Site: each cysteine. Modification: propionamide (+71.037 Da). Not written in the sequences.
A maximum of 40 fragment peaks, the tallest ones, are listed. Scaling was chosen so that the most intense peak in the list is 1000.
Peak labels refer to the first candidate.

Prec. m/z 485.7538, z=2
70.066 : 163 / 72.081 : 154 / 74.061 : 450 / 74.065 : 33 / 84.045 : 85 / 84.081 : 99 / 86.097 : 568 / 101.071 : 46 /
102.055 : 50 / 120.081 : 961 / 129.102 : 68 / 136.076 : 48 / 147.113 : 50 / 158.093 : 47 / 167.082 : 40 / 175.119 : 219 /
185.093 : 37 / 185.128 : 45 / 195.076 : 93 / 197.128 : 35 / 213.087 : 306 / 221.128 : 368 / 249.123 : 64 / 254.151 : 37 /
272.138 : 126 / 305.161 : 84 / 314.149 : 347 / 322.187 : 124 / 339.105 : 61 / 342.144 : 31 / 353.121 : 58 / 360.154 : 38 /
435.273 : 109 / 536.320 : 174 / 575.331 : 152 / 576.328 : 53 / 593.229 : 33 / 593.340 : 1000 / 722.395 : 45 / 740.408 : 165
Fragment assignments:
- 175.119: y_1 +R
- 322.187: y_2 +F
- 435.273: y_3 +I
- 536.320: y_4 +T
- 593.340: y_5 +G
- 740.408: y_6 +F
- 158.093: y_1-NH3
- 305.161: y_2-NH3
- 575.331: y_5-H2O
- 722.395: y_6-H2O
- 213.087: b_2-H2O
- 360.154: b_3-H2O
- 102.055: a_1
- 221.128: internal TF-CO
- 249.123: internal TF
- 74.061: imm T
- 86.097: imm L/I
- 120.081: imm F
Top hit: [Acetyl]-STFGTIFR
Posterior probability: 99%
Chemical formula: C45H67N11O13
Theoretical neutral mass: 969.4920 Da
Share of listed intensity explained: 74%
Bonds covered: 6 of 7
Precursor neutral mass: 969.493 Da

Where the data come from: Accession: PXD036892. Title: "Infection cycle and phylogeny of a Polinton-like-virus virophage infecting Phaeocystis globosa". Sample conditions: method: Q Exactive HF. Proteins were cut into peptides with trypsin. These are HCD spectra.